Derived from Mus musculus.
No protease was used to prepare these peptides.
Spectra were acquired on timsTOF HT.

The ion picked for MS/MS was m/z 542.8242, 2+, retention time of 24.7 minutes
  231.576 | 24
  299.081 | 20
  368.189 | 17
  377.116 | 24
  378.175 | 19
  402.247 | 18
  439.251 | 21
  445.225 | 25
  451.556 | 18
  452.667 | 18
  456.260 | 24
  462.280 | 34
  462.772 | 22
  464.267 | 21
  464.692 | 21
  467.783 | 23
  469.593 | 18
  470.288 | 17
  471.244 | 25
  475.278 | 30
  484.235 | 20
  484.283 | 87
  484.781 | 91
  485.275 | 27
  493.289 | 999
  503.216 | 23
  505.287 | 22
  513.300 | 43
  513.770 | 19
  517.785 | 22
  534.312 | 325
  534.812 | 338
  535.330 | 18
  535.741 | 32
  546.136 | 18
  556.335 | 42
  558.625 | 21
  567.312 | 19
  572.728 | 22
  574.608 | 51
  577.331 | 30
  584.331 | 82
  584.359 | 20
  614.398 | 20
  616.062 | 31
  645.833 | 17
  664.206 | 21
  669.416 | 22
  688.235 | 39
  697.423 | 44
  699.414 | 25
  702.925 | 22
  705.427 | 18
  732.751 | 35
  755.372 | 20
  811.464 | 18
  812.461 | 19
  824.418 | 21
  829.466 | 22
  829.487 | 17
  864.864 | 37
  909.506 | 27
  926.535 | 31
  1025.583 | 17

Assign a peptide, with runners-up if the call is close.
* RGAWILNRV [95%]

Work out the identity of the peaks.
456.26 y8-NH3(2+) | 471.24 b4 | 475.28 b8-H2O(2+) | 484.28 b8(2+) | 484.78 b8(2+) isotope | 534.31 p-NH3(2+) | 534.81 p-NH3(2+) isotope | 556.34 a5 | 567.31 b5-NH3 | 584.33 b5 | 614.40 y5 | 669.42 a6 | 697.42 b6 | 811.46 b7 | 812.46 b7 isotope

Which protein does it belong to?
Flavin-containing monooxygenase 5 (Fmo5, P97872), residues 217 to 225.

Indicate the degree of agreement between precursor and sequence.
The m/z should be 542.8223 in theory, so the error is +3.4 ppm.